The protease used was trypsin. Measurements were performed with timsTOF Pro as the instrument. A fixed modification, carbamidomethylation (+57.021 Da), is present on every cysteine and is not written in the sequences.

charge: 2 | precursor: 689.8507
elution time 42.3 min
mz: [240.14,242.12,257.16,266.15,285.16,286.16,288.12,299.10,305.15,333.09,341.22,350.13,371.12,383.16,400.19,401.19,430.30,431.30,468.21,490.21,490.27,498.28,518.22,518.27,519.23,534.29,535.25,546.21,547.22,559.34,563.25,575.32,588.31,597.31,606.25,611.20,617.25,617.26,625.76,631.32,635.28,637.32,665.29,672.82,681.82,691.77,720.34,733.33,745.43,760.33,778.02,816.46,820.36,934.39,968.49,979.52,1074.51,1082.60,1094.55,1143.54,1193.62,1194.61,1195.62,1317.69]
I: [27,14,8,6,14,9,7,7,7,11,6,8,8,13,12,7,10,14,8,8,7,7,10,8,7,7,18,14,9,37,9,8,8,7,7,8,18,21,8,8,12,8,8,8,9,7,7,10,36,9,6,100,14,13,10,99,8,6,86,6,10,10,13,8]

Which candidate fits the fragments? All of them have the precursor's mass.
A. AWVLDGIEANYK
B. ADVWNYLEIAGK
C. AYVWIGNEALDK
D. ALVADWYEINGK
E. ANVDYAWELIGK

E.

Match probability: 0.99
What each peak is:
a3: 257.16
b3: 285.16
int(DYA): 350.13
b4-NH3: 383.16
y4: 430.30
y8^2: 490.27
a5: 535.25
y5: 559.34
b5: 563.25
y10-H2O^2: 588.31
y10^2: 597.31
b6-NH3: 617.26
y6: 745.43
y7: 816.46
b7: 820.36
y8: 979.52
y9: 1094.55
y10: 1193.62
y10+i: 1194.61
y10+2i: 1195.62